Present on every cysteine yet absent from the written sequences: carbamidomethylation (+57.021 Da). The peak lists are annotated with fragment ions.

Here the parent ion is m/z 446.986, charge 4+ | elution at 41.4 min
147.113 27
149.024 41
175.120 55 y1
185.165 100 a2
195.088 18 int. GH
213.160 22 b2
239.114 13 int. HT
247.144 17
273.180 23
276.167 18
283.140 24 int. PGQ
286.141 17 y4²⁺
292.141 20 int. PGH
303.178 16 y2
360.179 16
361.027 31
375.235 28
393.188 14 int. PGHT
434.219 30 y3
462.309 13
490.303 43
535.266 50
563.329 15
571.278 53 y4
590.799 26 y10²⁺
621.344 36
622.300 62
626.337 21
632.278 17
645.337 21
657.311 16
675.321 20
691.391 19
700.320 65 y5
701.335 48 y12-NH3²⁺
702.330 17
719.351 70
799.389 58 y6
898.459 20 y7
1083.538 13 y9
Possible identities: {"VLPGHTPGQVVEHMQR": 0.99}
Modifications: none; Bonds covered: 10 of 15; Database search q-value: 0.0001; Taxon: Chlamydomonas reinhardtii; Order not fixed by the main ion series: V1-L2, P3-T6, G8-Q9

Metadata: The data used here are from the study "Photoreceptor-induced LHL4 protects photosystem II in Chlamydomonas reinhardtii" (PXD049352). The sample was prepared from Chlamydomonas reinhardtii. Proteins were digested with trypsin. Recorded on Orbitrap Exploris 480.